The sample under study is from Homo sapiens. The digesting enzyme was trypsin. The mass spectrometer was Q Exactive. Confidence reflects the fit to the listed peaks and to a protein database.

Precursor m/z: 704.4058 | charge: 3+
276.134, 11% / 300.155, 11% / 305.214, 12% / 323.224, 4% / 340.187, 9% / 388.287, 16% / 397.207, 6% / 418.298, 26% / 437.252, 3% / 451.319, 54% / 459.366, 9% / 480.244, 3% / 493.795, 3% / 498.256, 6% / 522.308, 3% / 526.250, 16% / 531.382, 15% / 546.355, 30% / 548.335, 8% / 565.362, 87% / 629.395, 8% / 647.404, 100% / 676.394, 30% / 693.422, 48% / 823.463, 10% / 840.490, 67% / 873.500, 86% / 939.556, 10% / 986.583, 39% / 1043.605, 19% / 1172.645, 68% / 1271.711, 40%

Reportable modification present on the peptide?
Yes. On the peptide: a TMTpro tag on the N-terminus and a TMTpro tag on K13.

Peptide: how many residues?
Its length is 13 residues.

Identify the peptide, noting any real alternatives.
1. (tmtpro)-IQTPELGEVFQNK(tmtpro) (prob. 0.99)

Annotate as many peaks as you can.
276.13  int FQ
300.16  int ELG
305.21  whole tag
340.19  int PEL
397.21  int PELG
418.30  b(1)
451.32  y(1)
526.25  int PELGE
546.36  b(2)
548.34  y(2)-NH3
565.36  y(2)
629.40  b(3)-H2O
647.40  b(3)
676.39  y(3)-NH3
693.42  y(3)
823.46  y(4)-NH3
840.49  y(4)
873.50  b(5)
939.56  y(5)
986.58  b(6)
1043.61  b(7)
1172.65  b(8)
1271.71  b(9)

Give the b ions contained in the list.
b1, b2, b3, b5, b6, b7, b8 and b9.

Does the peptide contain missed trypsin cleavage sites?
No missed cleavages.

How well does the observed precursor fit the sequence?
+1.7 ppm, based on a calculated m/z of 704.4046.

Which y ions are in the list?
y1, y2, y3, y4 and y5.